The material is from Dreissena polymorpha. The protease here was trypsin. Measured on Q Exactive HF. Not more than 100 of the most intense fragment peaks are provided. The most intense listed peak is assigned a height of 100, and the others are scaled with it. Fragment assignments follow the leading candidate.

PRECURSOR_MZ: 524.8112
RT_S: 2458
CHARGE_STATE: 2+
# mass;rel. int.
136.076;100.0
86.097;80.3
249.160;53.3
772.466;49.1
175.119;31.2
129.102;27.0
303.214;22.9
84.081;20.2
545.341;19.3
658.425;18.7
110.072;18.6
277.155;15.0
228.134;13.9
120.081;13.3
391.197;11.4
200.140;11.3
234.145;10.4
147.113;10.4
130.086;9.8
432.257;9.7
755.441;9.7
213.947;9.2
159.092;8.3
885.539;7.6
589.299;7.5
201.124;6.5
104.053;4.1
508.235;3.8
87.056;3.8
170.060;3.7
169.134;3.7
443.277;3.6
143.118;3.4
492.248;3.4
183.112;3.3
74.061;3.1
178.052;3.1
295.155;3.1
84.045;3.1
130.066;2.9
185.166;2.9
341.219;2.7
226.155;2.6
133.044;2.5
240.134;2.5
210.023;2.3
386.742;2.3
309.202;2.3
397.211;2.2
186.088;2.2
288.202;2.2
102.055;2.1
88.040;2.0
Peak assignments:
175.119	y1 +R
303.214	y2 +K
432.257	y3 +E
545.341	y4 +I
658.425	y5 +L
772.466	y6 +N
386.742	y6^2
443.277	y7^2 +L
277.155	b2 +YL
391.197	b3 +N
755.441	y6-17
249.160	a2
200.140	int LN-28
228.134	int LN
341.219	int LNL
84.045	Imm-E-18
84.081	Imm-K-17
86.097	Imm-L/I
87.056	Imm-N
102.055	Imm-E
136.076	Imm-Y
Proposed peptide: YLNLIEKR
How sure: 99%
Modified residues: none | Elemental formula: C48H81N13O13 | Intensity explained: 72% | Observed mass: 1047.608 Da | Order taken from the database: none